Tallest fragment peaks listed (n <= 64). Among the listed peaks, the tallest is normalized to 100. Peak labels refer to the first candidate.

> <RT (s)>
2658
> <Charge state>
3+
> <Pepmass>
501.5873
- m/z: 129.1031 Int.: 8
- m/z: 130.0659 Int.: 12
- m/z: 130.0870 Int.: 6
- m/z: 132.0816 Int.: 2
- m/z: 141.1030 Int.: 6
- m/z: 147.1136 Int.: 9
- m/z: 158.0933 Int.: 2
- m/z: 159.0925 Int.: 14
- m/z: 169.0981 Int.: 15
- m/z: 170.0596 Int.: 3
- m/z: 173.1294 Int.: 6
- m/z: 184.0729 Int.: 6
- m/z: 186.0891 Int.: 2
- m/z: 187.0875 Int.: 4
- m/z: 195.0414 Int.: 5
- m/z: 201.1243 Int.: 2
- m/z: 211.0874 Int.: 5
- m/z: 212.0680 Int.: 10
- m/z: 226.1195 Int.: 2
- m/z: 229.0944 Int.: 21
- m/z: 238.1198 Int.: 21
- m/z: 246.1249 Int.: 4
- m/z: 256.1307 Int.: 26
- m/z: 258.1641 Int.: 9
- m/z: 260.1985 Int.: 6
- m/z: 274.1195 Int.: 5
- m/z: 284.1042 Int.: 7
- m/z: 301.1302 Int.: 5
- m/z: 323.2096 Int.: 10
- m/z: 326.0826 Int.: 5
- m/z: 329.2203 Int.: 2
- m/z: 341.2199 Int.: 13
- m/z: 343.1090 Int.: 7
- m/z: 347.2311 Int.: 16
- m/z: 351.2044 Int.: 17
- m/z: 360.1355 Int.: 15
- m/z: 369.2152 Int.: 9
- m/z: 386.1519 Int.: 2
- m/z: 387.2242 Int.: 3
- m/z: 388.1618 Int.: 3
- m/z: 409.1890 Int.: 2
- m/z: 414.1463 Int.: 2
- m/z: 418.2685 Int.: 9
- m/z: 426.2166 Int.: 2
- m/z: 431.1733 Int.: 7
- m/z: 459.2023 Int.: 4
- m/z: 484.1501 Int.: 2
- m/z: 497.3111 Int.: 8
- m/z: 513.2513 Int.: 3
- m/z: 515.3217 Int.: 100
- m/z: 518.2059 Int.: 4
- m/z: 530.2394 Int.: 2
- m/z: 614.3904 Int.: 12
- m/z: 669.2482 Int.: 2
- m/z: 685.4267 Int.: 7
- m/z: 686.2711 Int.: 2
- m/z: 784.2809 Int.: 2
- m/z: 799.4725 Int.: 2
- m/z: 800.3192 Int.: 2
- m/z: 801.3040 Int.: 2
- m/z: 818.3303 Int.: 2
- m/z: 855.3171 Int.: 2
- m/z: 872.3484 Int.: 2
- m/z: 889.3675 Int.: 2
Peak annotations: 147.1136 y1 +K; 260.1985 y2 +I; 347.2311 y3 +S; 418.2685 y4 +A; 515.3217 y5 +P; 258.1641 y5^2; 614.3904 y6 +V; 685.4267 y7 +A; 799.4725 y8 +N; 229.0944 b2 +NN; 360.1355 b3 +M; 431.1733 b4 +A; 518.2059 b5 +S; 818.3303 b7 +WN; 889.3675 b8 +A; 129.1031 y1-18; 130.0870 y1-17; 329.2203 y3-18; 201.1243 y4-17^2; 497.3111 y5-18; 212.0680 b2-17; 343.1090 b3-17; 414.1463 b4-17; 686.2711 b6-18; 800.3192 b7-18; 801.3040 b7-17; 872.3484 b8-17; 141.1030 int(PA-28); 158.0933 int(NA-28); 169.0981 int(PA); 186.0891 int(NA); 238.1198 int(PAS-18); 246.1249 int(SW-28); 256.1307 int(PAS); 274.1195 int(SW); 301.1302 int(WN); 369.2152 int(PASI); 388.1618 int(SWN); 459.2023 int(ASWN); 159.0925 W immonium
Ranking:
#1 NNMASWNAVPASIK	near certain, 99%
Molecular formula: C65H103N19O20S | Calculated mass: 1501.7347 Da | Order taken from the database: none

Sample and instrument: The sample derives from Homo sapiens. Protease for the digest: trypsin. Fragmentation technique: HCD.